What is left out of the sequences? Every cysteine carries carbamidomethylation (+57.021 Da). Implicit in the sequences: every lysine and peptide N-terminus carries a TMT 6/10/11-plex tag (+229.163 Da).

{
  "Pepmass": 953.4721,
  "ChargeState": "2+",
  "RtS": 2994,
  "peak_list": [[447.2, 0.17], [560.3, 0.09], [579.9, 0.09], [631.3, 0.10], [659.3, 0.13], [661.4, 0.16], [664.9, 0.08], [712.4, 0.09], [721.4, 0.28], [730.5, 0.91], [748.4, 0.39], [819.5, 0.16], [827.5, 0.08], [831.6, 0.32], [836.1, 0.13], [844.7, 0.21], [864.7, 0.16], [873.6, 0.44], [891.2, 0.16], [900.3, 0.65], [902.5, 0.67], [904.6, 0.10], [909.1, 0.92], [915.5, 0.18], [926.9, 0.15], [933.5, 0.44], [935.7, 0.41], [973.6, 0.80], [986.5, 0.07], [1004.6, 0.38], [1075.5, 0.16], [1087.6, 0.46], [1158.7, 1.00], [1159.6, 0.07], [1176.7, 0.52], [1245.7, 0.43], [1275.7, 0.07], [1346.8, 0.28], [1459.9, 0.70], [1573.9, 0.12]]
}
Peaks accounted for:
  447.2 y5
  560.3 y6 +L
  661.4 y7 +T
  748.4 y8 +S
  819.5 y9 +A
  933.5 y10 +N
  1004.6 y11 +A
  1075.5 y12 +A
  1176.7 y13 +T
  1275.7 y14 +V
  631.3 b4
  730.5 b5 +V
  831.6 b6 +T
  902.5 b7 +A
  973.6 b8 +A
  1087.6 b9 +N
  1158.7 b10 +A
  1245.7 b11 +S
  1346.8 b12 +T
  1459.9 b13 +L
  1573.9 b14 +N
  915.5 y10-H2O
  986.5 y11-H2O
  712.4 b5-H2O
Ranking: {"ENGTVTAANASTLNDGAA": 0.99}
Monoisotopic mass: 1904.9279 Da
Explained intensity: 68%
Cleavages seen: 11 of 17
Organism: Homo sapiens
Measured neutral mass: 1904.930 Da

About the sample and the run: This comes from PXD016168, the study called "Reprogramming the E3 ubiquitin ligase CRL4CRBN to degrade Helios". Sample species: Homo sapiens. Sample conditions: run type: fraction series; strain: Jurkat; material: cells; health: T-cell acute lymphoblastic leukemia cell line; time: 4 hours; tmt channels: vehicle (DMSO) x3, ALV1 1 µM, ALV2 1 µM; fraction: 14. enzyme=trypsin. Setup: Orbitrap Fusion Lumos, CID. Fragment tolerance: 0.5 m/z.